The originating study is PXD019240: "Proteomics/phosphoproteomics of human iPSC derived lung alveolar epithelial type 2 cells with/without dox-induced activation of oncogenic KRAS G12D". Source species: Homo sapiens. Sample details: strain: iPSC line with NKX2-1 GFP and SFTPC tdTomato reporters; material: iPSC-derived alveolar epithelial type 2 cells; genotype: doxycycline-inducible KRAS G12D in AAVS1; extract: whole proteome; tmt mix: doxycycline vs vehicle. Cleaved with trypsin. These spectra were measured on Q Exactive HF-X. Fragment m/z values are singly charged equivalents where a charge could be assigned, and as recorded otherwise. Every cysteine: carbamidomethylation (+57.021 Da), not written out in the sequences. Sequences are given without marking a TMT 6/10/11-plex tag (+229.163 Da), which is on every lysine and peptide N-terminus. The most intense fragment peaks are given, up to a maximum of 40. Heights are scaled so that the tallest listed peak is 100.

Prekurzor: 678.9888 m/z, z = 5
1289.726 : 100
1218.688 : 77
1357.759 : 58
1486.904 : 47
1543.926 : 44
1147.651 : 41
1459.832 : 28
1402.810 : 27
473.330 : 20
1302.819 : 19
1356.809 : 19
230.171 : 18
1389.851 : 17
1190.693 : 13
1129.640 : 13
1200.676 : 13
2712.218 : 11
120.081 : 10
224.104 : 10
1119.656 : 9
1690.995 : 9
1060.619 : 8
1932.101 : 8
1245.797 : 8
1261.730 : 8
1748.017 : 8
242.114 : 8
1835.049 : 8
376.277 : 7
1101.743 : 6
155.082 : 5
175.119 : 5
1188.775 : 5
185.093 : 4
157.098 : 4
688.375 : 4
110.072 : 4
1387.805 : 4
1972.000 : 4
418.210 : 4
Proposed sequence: KASGSGGGSAALGPSGFGPSGGSGTKLPK
Reliability: 99%
Calculated mass: 3389.9078 Da
Share of listed intensity explained: 84%
Backbone bonds with an ion: 18 of 28
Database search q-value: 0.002
Protein match: Bromodomain-containing protein 2 (BRD2, P25440)
Measured neutral mass: 3389.908 Da
Residues the ladder does not order: K1-G8, G24-L27
Fragment matches:
1289.726 : 100 "b11"
1218.688 : 77 "b10"
1357.759 : 58 "?"
1486.904 : 47 "y11"
1543.926 : 44 "y12"
1147.651 : 41 "b9"
1459.832 : 28 "b13"
1402.810 : 27 "b12"
473.330 : 20 "y2"
1302.819 : 19 "y9"
1356.809 : 19 "?"
230.171 : 18 "whole tag"
1389.851 : 17 "y10"
1190.693 : 13 "a10"
1129.640 : 13 "b9-18"
1200.676 : 13 "b10-18"
2712.218 : 11 "?"
120.081 : 10 "imm(F)"
224.104 : 10 "internal-GPS-18"
1119.656 : 9 "a9"
1690.995 : 9 "y13"
1060.619 : 8 "b8"
1932.101 : 8 "y16"
1245.797 : 8 "y8"
1261.730 : 8 "a11"
1748.017 : 8 "y14"
242.114 : 8 "internal-GPS"
1835.049 : 8 "y15"
376.277 : 7 "y1"
1101.743 : 6 "y6"
155.082 : 5 "internal-GP"
175.119 : 5 "?"
1188.775 : 5 "y7"
185.093 : 4 "internal-PS"
157.098 : 4 "internal-PS-28"
688.375 : 4 "?"
110.072 : 4 "?"
1387.805 : 4 "?"
1972.000 : 4 "?"
418.210 : 4 "?"